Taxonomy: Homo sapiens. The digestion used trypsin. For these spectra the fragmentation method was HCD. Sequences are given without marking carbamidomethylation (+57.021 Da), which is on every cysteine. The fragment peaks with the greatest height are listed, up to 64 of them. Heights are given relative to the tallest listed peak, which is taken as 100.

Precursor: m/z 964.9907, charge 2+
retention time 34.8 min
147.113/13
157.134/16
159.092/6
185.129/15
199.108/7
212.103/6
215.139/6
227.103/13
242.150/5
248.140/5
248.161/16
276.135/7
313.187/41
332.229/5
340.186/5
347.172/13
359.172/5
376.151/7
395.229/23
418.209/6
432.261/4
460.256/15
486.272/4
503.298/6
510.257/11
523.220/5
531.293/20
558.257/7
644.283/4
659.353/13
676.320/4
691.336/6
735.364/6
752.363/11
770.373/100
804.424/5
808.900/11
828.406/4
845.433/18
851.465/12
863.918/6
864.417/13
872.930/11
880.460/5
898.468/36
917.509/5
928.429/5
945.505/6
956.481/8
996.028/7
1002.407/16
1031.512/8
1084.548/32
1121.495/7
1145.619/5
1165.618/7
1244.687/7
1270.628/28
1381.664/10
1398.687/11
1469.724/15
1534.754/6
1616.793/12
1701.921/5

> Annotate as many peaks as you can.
[(147.113, "y1"), (157.134, "a2"), (159.092, "immonium W"), (185.129, "b2"), (242.150, "int LQ"), (248.140, "int QF-CO"), (248.161, "y2"), (276.135, "int QF"), (313.187, "b3"), (347.172, "int QFA"), (376.151, "int PYD"), (395.229, "y3"), (432.261, "a4"), (460.256, "b4"), (503.298, "a5"), (510.257, "y4"), (523.220, "int PYDF"), (531.293, "b5"), (659.353, "b6"), (691.336, "y10-NH3²⁺"), (735.364, "y11²⁺"), (752.363, "y6-H2O"), (770.373, "y6"), (808.900, "y12²⁺"), (828.406, "b7-NH3"), (845.433, "b7"), (863.918, "y13-H2O²⁺"), (864.417, "y13-NH3²⁺"), (872.930, "y13²⁺"), (880.460, "y7-H2O"), (898.468, "y7"), (956.481, "p-NH3²⁺"), (1031.512, "b8"), (1084.548, "y8"), (1270.628, "y9"), (1381.664, "y10-NH3"), (1398.687, "y10"), (1469.724, "y11"), (1534.754, "b12"), (1616.793, "y12")]

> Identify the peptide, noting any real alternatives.
ALQFAQWWKPYDFTK
ID confidence: confident, 99%
Next best: none

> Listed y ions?
y1, y2, y3, y4, y6, y7, y8, y9, y10, y11, y12 and y13.